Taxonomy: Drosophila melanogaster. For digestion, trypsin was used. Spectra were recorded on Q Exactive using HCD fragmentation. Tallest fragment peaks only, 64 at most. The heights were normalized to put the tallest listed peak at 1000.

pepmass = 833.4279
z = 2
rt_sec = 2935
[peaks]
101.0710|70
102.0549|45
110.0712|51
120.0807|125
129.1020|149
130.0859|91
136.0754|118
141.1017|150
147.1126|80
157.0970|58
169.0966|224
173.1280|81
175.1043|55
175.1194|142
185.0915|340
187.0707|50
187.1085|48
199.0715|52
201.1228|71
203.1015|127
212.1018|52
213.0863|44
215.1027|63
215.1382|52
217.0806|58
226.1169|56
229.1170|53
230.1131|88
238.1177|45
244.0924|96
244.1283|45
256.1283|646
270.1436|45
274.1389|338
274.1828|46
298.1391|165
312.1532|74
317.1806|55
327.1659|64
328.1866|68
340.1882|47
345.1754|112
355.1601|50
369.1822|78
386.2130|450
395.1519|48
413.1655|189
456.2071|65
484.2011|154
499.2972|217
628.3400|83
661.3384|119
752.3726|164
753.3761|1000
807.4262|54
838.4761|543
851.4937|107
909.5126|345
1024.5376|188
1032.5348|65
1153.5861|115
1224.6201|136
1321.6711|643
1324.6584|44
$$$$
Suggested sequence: TTAAPAEDAPIEIPNR
Probability: 99%
Modified residues: none
Intensity explained: 63%
Bond coverage: 12 of 15
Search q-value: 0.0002
Source protein: Small ribosomal subunit protein mS39 (Ptcd3, A1Z9A8)
Cleavage: one end was not made by the enzyme
Order not fixed by the main ion series: P10-I11, P14-N15
Fragment assignments: y1 = 175.1194, y3 = 386.2130, y4 = 499.2972, y5 = 628.3400, y7 = 838.4761, y8 = 909.5126, y9 = 1024.5376, y10 = 1153.5861, y11 = 1224.6201, y12 = 1321.6711, y12(2+) = 661.3384, b2 = 203.1015, b3 = 274.1389, b4 = 345.1754, b2-H2O = 185.0915, b3-H2O = 256.1283, b4-H2O = 327.1659, a4 = 317.1806, int. AP-CO = 141.1017, int. AP = 169.0966, int. DA = 187.0707, int. PN = 212.1018, int. TAA-H2O = 226.1169, int. TAA = 244.1283, int. PAE = 298.1391, int. PIE = 340.1882, int. PAED = 413.1655, int. PAEDA = 484.2011, Imm-E = 102.0549